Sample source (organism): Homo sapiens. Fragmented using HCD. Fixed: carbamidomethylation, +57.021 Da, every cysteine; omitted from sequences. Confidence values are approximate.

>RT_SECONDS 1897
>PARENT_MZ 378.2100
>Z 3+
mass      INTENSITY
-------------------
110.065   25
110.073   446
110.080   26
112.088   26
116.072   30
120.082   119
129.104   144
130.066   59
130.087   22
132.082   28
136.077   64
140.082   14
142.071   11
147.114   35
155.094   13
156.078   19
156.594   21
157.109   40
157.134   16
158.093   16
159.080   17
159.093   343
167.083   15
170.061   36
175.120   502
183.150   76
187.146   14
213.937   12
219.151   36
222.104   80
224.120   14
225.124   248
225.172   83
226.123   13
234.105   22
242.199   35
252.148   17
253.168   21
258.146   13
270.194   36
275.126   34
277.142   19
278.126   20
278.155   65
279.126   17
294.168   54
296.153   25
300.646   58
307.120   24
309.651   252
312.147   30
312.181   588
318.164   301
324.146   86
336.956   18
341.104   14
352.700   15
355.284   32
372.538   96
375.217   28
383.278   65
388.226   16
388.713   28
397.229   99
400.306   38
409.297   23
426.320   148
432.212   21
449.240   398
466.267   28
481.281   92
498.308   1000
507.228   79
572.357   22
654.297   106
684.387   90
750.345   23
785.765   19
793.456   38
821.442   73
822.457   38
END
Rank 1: RIIDWHHR
Posterior probability: 99%
Modifications: none | Elemental formula: C51H77N19O11 | Precursor error: +2.8 ppm | Intensity explained: 71% | Bond coverage: 6 of 7 | From protein: NUAK family SNF1-like kinase 1 (NUAK1, O60285) | Measured neutral mass: 1131.608 Da | Residues the ladder does not order: R1-I2
Identified fragments:
  110.073 Imm-H
  112.088 Imm-R-17
  156.594 y2^2
  157.109 y1-18
  158.093 y1-17
  159.093 Imm-W
  175.120 y1
  225.124 y3^2
  242.199 a2
  253.168 b2-17
  270.194 b2
  275.126 internal HH
  294.168 y2-18
  296.153 internal WH-28
  309.651 y4-17^2
  312.181 y2
  318.164 y4^2
  324.146 internal WH
  355.284 a3
  372.538 prec-17^3
  383.278 b3
  449.240 y3
  481.281 b4-17
  498.308 b4
  684.387 b5
  750.345 y5
  793.456 a6
  821.442 b6